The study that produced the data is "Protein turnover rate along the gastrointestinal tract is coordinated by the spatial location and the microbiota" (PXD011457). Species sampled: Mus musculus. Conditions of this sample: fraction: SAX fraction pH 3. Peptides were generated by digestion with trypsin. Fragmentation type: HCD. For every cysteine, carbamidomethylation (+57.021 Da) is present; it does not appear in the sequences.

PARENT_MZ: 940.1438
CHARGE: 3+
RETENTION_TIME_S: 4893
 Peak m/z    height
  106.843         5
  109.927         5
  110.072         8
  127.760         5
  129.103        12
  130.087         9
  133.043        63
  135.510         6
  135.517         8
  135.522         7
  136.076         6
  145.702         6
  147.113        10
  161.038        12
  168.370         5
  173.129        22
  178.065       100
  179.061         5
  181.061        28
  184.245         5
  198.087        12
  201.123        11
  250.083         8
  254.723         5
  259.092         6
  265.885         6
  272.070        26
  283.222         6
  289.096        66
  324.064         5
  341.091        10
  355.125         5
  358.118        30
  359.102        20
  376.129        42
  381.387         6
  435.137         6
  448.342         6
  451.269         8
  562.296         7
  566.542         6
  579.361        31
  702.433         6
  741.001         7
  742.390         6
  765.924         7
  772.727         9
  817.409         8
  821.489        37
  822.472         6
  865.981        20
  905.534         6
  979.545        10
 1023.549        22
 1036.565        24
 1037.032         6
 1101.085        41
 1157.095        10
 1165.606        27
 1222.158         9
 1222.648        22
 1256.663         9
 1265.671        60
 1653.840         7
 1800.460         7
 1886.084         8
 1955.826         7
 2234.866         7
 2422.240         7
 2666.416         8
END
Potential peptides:
#1 CQSLEENNLSLRHTLSDLEYRLK, probability 0.99
Molecular formula: C119H196N36O41S; Matched intensity: 62%; Bond coverage: 13 of 22; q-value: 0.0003
Fragment matches: 110.072 = immonium H | 129.103 = y(1)-H2O | 130.087 = y(1)-NH3 | 133.043 = a(1) | 136.076 = immonium Y | 147.113 = y(1) | 173.129 = int(SL-CO) | 201.123 = int(SL) | 259.092 = int(EE) | 272.070 = b(2)-NH3 | 289.096 = b(2) | 358.118 = b(3)-H2O | 359.102 = b(3)-NH3 | 376.129 = b(3) | 562.296 = int(LEYR) | 579.361 = y(4) | 765.924 = y(12)++ | 821.489 = y(6) | 822.472 = y(13)++ | 865.981 = y(14)++ | 979.545 = y(16)++ | 1023.549 = y(8) | 1036.565 = y(17)++ | 1101.085 = y(18)++ | 1157.095 = y(19)-NH3++ | 1165.606 = y(19)++ | 1222.158 = y(20)++ | 1256.663 = y(21)-H2O++ | 1265.671 = y(21)++